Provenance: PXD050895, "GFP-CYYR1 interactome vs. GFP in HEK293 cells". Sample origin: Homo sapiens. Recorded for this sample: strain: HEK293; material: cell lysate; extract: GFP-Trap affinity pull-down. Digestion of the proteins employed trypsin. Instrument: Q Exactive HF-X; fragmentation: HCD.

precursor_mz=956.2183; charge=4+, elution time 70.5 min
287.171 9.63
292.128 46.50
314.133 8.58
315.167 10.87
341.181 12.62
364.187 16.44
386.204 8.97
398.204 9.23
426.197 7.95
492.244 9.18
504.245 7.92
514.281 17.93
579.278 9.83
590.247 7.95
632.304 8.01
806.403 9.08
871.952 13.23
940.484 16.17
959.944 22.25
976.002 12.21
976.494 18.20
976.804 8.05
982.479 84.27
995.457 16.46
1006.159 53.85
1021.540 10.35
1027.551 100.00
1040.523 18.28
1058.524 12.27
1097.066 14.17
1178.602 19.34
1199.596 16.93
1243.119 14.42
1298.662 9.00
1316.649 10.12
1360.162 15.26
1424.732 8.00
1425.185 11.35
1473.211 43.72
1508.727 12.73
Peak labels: 1027.551 (y9); 514.281 (y9^2+); 1199.596 (y11 +GD); 1298.662 (y12 +V); 871.952 (y17^2+); 940.484 (y18^2+ +H); 976.002 (y19^2+ +A); 1040.523 (y20^2+ +E); 1097.066 (y21^2+ +I); 1178.602 (y22^2+ +Y); 1243.119 (y23^2+ +E); 1316.649 (y24^2+ +F); 1360.162 (y25^2+ +S); 1473.211 (y27^2+ +PE); 982.479 (y27^3+); 1508.727 (y28^2+ +A); 1006.159 (y28^3+); 364.187 (b3 +SLY); 492.244 (b4 +Q); 579.278 (b5 +S); 806.403 (b8 +AGV); 632.304 (b6-H2O); 287.171 (internal-GTK); 292.128 (internal-YQ); 314.133 (internal-PES); 315.167 (internal-SAGV); 386.204 (internal-NGIT); 590.247 (internal-PESFE)
Proposed peptide: SLYQSAGVAPESFEYIEAHGTGTKVGDPQELNGITR
Assignment confidence: 0.90
Chemical formula: C167H257N45O58; Calculated monoisotopic mass: 3820.8544 Da; Error: -2.7 ppm; Share of listed intensity explained: 81%; Bonds covered: 17 of 35; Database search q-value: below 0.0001; Organism: Homo sapiens; Stretches of unproven order: S1-Y3, A6-V8, P10-E11, G20-K24, G26-D27, P28-R36